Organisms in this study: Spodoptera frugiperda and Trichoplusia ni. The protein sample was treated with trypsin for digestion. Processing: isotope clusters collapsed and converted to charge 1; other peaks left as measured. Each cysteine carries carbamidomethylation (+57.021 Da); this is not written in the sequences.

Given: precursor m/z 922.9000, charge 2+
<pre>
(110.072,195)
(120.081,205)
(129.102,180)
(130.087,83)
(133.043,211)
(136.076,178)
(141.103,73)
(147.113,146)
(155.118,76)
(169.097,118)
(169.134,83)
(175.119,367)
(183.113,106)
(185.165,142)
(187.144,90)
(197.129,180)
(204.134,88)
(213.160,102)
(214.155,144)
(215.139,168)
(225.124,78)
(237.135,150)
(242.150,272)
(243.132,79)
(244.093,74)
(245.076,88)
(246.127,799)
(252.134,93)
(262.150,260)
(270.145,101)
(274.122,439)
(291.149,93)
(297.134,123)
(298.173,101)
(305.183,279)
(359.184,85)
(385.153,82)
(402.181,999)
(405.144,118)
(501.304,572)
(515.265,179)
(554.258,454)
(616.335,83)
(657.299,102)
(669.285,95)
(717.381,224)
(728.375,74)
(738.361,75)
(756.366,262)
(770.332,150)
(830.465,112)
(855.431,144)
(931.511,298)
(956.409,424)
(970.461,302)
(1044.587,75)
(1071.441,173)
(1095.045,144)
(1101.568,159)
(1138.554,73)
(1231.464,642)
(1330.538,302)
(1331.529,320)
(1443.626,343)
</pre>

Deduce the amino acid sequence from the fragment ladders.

Precursor neutral mass is 1843.785 Da (m/z 922.9000, charge state 2+).

From the C-terminus, the y series, with water plus one proton (19.018) as its origin:
y1 175.119: +156.101 = R
y2 262.150: +87.031 = S
y4 554.258: +292.108 = a gap consistent with E + Y
y5 669.285: +115.027 = D
y6 770.332: +101.047 = T
y7 956.409: +186.077 = W
y8 1071.441: +115.032 = D
y9 1231.464: +160.023 = C(+57.02)
y10 1330.538: +99.074 = V
y11 1443.626: +113.088 = L/I
MH+ - last y ion: 401.17 = a gap, left open

b series, N-terminal residue first, counted from a proton (1.007):
b2 274.122: +273.115 = a gap consistent with C(+57.02) + L/I, or S + W
b3 402.181: +128.059 = Q
b4 515.265: +113.084 = L/I

From these steps alone: <273.115>QLVCDWTD<292.108>SR. L stands for leucine or isoleucine, which have the same mass.

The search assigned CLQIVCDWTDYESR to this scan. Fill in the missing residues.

C[Carbamidomethyl]L weighs 273.115, for the gap of 273.115.
YE weighs 292.106, for the gap of 292.108.
Calculated mass 1843.787 Da; observed 1843.785 Da.

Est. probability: 99%
Ions assigned: a1 133.04; immonium Y 136.08; y1 175.12; internal-IV-CO 185.17; internal-IV 213.16; internal-LQ-CO 214.16; internal-LQ 242.15; a2 246.13; y2 262.15; b2 274.12; b3-NH3 385.15; b3 402.18; b4 515.27; y4 554.26; y5 669.29; y6 770.33; y7 956.41; y8 1071.44; y9 1231.46; y10 1330.54; y11 1443.63